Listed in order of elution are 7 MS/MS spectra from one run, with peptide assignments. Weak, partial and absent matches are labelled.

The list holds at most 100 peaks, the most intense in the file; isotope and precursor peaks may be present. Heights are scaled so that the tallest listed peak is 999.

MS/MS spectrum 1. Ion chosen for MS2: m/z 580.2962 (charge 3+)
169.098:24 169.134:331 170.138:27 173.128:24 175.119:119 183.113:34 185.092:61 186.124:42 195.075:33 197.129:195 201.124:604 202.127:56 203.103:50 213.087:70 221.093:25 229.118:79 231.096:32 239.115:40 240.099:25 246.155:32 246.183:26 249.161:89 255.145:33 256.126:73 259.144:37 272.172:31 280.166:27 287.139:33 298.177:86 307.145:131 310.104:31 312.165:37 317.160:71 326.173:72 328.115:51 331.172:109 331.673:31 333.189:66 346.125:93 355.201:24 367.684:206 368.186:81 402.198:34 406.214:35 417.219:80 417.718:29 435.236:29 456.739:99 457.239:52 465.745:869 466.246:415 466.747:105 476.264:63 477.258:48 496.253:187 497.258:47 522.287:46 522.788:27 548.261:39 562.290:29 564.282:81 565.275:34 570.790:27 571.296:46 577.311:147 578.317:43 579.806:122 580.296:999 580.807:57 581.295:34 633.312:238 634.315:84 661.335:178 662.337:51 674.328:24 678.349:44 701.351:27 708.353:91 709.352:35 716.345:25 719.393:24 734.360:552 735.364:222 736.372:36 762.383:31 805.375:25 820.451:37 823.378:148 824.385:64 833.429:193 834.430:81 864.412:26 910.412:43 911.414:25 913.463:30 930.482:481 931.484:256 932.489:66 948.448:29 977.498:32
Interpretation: IYSK(cam)ELGETPSAVC(cam)K (confidence 30%) or (cam)-IYSKELGETPSAVC(cam)K (confidence 5%) or another sequence or form (confidence 65%)
Positional isomers that this scan does not fully resolve.
Explained peaks for the first candidate: a2 (249.161), b2-18 (259.144), y2 (307.145), y6^2 (331.172), y6^2+i (331.673), y3 (406.214), y5 (564.282), prec^3 (580.296), y6 (661.335), y6+i (662.337), b5 (678.349), b13-17^2 (708.353), y7 (762.383), y9 (948.448), b8 (977.498)

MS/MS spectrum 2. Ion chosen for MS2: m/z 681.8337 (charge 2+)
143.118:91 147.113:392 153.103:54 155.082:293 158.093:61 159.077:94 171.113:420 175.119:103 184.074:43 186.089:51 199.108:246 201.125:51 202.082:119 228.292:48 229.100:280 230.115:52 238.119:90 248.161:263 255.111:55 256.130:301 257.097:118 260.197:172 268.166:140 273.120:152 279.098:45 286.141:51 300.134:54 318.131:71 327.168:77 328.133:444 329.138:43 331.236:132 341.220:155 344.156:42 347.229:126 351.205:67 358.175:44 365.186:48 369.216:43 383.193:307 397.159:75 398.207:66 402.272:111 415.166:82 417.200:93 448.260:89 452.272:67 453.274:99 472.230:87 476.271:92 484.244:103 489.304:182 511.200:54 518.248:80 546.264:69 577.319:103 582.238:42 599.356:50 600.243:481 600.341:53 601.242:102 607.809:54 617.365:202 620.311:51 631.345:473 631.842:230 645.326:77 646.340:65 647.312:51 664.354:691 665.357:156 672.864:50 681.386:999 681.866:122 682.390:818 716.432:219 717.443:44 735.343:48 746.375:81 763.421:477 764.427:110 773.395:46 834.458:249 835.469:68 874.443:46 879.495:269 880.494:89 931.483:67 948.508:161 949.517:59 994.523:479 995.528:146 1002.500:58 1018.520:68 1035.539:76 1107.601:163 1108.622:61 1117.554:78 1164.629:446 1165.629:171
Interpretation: C(pyrocam)IASNAVSTEVTK (confidence 75%) or another sequence or form (confidence 25%)
Explained peaks: y1 (147.113), a2 (229.100), y2 (248.161), int ASN-18 (255.111), b2 (257.097), int ASN (273.120), a3 (300.134), int STE (318.131), b3 (328.133), b3+i (329.138), int ASNA (344.156), y3 (347.229), b4-18 (397.159), b4 (415.166), int VSTE (417.200), y4 (476.271), b5-18 (511.200), y5 (577.319), b6-18 (582.238), b6 (600.243), b6+i (601.242), y6-18 (646.340), y6 (664.354), y6+i (665.357), y7 (763.421), y7+i (764.427), y8 (834.458), y8+i (835.469), y9-17 (931.483), y9 (948.508), y9+i (949.517), y10-17 (1018.520), y10 (1035.539)

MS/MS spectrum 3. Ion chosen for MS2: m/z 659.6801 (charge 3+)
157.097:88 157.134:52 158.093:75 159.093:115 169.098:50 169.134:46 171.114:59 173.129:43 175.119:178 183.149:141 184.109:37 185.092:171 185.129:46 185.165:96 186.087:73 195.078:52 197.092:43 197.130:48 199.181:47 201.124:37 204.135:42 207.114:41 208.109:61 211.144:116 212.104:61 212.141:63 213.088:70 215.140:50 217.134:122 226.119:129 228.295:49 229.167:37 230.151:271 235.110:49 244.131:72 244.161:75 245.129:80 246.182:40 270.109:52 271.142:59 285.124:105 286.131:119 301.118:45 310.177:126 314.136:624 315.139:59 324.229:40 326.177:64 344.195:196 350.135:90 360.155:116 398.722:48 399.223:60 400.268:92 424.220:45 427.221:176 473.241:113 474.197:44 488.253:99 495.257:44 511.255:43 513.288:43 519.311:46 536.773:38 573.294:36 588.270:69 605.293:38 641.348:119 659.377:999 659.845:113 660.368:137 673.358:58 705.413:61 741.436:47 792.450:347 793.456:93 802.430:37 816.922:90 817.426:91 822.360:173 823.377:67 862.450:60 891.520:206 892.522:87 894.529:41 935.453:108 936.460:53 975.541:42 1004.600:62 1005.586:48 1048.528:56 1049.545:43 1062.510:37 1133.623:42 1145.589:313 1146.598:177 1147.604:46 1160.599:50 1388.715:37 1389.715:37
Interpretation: TKNPFDKPLLYADYYK picked at isotope +1 (confidence 99%)
Calculated monoisotopic mass: 1975.0091 Da
Matched intensity: 26%
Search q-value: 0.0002
Species: Bombyx mori
Explained peaks: b2-18 (212.141), b2 (230.151), y2 (310.177), int PLL (324.229), b3 (344.195), int YAD (350.135), int PFD (360.155), b4-17 (424.220), y3 (473.241), int NPFD (474.197), int PFDK (488.253), y9^2 (573.294), y4 (588.270), int PLLYAD (673.358), y13^2 (816.922), y13^2+i (817.426), y6 (822.360), y7 (935.453), y7+i (936.460), y8 (1048.528), y9 (1145.589), y9+i (1146.598), y9+2i (1147.604), y11 (1388.715), y11+i (1389.715)

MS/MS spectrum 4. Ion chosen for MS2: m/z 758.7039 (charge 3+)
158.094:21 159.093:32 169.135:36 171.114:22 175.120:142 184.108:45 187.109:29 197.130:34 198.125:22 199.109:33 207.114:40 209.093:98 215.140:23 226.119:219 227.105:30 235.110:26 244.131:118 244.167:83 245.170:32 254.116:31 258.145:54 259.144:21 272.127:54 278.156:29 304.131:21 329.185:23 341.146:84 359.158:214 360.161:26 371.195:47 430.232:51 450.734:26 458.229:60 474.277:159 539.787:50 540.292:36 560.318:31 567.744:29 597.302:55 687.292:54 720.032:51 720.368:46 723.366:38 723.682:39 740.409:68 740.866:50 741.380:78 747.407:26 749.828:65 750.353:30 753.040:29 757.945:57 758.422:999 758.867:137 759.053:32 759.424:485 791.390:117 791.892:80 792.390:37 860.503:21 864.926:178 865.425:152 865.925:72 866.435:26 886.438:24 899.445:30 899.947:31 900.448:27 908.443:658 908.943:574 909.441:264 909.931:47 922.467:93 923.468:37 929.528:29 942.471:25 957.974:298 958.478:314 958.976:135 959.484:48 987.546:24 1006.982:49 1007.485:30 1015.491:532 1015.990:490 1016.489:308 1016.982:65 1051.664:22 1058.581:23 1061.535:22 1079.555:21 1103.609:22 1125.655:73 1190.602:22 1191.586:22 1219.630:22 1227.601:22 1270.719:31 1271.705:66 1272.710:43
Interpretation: DKDVSFTC(cam)LERPVESSFTR picked at isotope +1 (confidence 99%)
Calculated monoisotopic mass: 2272.0794 Da
Matched intensity: 63%
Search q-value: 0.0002
Species: Bombyx mori
Explained peaks: y1-17 (158.094), int PV-28 (169.135), y1 (175.120), int VS (187.109), int PV (197.130), int SF-28 (207.114), b2-18 (226.119), b2-17 (227.105), int SF (235.110), b2 (244.131), y2-17 (259.144), b3-18 (341.146), b3 (359.158), b3+i (360.161), a4 (430.232), b4 (458.229), y9^2 (539.787), y9^2+i (540.292), y5 (597.302), y18^3 (720.032), y18^3+i (720.368), y12^2 (740.866), y13^2 (791.390), y13^2+i (791.892), y13^2+2i (792.390), y14^2 (864.926), y14^2+i (865.425), y14^2+2i (865.925), y14^2+3i (866.435), y15-18^2 (899.445), y15-18^2+i (899.947), y15-18^2+2i (900.448), y15^2 (908.443), y15^2+i (908.943), y15^2+2i (909.441), y8 (922.467), y8+i (923.468), y16^2 (957.974), y16^2+i (958.478), y16^2+2i (958.976), y16^2+3i (959.484), y17-17^2 (1006.982), y17-17^2+i (1007.485), y17^2 (1015.491), y17^2+i (1015.990), y17^2+2i (1016.489), y17^2+3i (1016.982), y9-17 (1061.535)

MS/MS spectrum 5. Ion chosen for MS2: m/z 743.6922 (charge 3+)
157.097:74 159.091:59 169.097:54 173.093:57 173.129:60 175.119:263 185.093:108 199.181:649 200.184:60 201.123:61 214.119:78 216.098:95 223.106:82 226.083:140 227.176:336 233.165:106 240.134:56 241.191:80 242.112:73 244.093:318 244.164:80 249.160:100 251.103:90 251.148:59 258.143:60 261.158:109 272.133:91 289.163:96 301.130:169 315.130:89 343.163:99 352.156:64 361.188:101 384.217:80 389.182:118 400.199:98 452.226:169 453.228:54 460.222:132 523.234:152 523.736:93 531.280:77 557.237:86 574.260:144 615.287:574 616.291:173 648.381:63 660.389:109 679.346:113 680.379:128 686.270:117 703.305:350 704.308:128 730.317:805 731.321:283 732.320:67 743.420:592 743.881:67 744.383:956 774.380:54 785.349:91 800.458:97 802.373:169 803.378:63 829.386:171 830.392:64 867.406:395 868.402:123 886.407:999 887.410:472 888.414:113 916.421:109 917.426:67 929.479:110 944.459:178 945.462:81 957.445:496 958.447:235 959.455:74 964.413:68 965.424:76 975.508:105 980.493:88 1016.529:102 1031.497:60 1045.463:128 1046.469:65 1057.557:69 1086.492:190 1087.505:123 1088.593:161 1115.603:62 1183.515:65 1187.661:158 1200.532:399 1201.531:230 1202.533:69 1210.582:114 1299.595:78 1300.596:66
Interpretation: ILPSGFANEVNEAGVDYYNR picked at isotope +1 (confidence 98%)
Calculated monoisotopic mass: 2227.0546 Da
Matched intensity: 55%
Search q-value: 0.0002
Species: Bombyx mori
Explained peaks: int GV (157.097), y1 (175.119), int PS (185.093), a2 (199.181), a2+i (200.184), int VN (214.119), int NE-28 (216.098), int NE-18 (226.083), b2 (227.176), int PSG (242.112), int NE (244.093), y2-17 (272.133), y2 (289.163), int ANE (315.130), int NEV (343.163), int PSGF (389.182), y3 (452.226), y3+i (453.228), int PSGFA (460.222), int PSGFAN (574.260), y4 (615.287), y4+i (616.291), y5 (730.317), y5+i (731.321), y5+2i (732.320), y6 (829.386), y6+i (830.392), y7 (886.407), y7+i (887.410), y7+2i (888.414), b9 (929.479), y8 (957.445), y8+i (958.447), y8+2i (959.455), y9 (1086.492), y9+i (1087.505), y10-17 (1183.515), y10 (1200.532), y10+i (1201.531), y10+2i (1202.533), y11 (1299.595), y11+i (1300.596)

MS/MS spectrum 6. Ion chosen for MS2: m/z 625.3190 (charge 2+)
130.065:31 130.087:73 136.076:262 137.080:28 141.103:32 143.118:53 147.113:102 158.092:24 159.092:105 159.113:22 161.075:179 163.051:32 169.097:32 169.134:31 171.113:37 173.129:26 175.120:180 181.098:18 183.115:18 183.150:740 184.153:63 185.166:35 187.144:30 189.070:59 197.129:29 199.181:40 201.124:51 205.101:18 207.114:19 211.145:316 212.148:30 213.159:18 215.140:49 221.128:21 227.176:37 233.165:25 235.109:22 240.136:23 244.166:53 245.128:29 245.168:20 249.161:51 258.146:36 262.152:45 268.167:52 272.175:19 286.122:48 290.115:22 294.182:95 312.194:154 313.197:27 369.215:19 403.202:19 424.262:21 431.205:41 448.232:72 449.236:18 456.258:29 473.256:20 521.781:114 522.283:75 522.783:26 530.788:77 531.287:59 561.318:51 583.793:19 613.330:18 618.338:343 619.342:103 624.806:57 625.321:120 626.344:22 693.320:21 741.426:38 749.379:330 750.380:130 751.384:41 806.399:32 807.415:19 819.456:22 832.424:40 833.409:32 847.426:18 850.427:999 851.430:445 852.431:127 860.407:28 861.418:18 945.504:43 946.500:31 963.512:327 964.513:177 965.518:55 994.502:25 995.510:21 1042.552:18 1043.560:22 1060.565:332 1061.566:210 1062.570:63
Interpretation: GMPLTMGLWSR picked at isotope +1 (confidence 99%)
Calculated monoisotopic mass: 1247.6155 Da
Matched intensity: 78%
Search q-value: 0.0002
Explained peaks: int GL-28 (143.118), y1-17 (158.092), imm. W (159.092), a2 (161.075), int GL (171.113), y1 (175.120), int PL-28 (183.150), int PL-28+i (184.153), int LT-28 (187.144), b2 (189.070), int LT-18 (197.129), int PL (211.145), int PL+i (212.148), int LT (215.140), y2-17 (245.128), y2 (262.152), b3 (286.122), int PLT-18 (294.182), int PLT (312.194), int PLT+i (313.197), int LTMG (403.202), y3-17 (431.205), y3 (448.232), y3+i (449.236), y8-18^2 (473.256), y9-18^2 (521.781), y9-18^2+i (522.283), y9-18^2+2i (522.783), y9^2 (530.788), y9^2+i (531.287), y4 (561.318), y5 (618.338), y5+i (619.342), y6 (749.379), y6+i (750.380), y6+2i (751.384), y7-18 (832.424), y7 (850.427), y7+i (851.430), y7+2i (852.431), y8-18 (945.504), y8-18+i (946.500), y8 (963.512), y8+i (964.513), y8+2i (965.518), y9-18 (1042.552), y9-18+i (1043.560), y9 (1060.565), y9+i (1061.566), y9+2i (1062.570)

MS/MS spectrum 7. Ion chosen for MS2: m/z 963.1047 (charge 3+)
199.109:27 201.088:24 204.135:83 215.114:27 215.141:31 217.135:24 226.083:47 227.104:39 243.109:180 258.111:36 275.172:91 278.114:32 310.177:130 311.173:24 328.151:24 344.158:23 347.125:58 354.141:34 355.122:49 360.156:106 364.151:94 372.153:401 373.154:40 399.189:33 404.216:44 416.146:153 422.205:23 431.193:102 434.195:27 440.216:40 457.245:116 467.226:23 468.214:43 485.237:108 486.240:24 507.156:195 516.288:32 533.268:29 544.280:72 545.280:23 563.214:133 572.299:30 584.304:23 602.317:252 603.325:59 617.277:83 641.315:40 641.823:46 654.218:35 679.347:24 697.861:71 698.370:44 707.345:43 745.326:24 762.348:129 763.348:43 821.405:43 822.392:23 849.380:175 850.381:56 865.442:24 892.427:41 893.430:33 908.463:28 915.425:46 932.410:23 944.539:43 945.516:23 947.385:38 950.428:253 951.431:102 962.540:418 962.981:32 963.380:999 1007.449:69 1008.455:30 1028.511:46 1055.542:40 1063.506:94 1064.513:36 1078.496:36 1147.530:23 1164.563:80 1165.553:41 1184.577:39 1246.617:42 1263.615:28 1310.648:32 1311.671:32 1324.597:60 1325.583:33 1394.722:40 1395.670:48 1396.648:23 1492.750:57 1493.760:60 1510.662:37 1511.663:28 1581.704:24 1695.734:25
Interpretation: NGAEIPFDALYNADAC(cam)TLTSC(cam)PTEAGK picked at isotope +1 (confidence 98%)
Calculated monoisotopic mass: 2885.2848 Da
Matched intensity: 48%
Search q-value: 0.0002
Explained peaks: int PT (199.109), int AE (201.088), y2 (204.135), a3 (215.114), int TL (215.141), b3-17 (226.083), b3 (243.109), int GAE (258.111), y3 (275.172), int YN (278.114), int PTE (328.151), a4 (344.158), b4-18 (354.141), b4-17 (355.122), int PFD (360.156), b4 (372.153), b4+i (373.154), int PTEA (399.189), y4 (404.216), int PFDA (431.193), a5 (457.245), b5-18 (467.226), b5-17 (468.214), b5 (485.237), b5+i (486.240), int PFDAL (544.280), int PFDAL+i (545.280), y6-18 (584.304), y6 (602.317), y6+i (603.325), int PFDALY (707.345), y7-17 (745.326), y7 (762.348), y7+i (763.348), y8 (849.380), y8+i (850.381), b9 (915.425), y9-18 (932.410), y9 (950.428), y9+i (951.431), b10 (1028.511), y10 (1063.506), y10+i (1064.513), y11-17 (1147.530), y11 (1164.563), y12 (1324.597), y14 (1510.662), y14+i (1511.663), y15 (1581.704), y16 (1695.734)

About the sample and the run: The biological material was derived from Bombyx mori. Developmental time course of the silkworm Bombyx mori covering egg, larval, pupal and adult stages, profiled by paired proteomics and 3' RNA-seq from the same whole-animal samples. Five pooled replicates per timepoint were measured by label-free single-shot proteomics to characterise stage-specific protein dynamics and compare them with transcripts and with Drosophila melanogaster. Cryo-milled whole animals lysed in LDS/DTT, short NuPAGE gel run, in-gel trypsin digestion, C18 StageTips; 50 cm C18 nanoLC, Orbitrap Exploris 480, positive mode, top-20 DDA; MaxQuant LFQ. Sample conditions: material: whole animal; time: pupa, day 3 post-pupation; stage: pupa. The protease here was trypsin. Mass spectrometer: Orbitrap Exploris 480. Fragmentation method: HCD.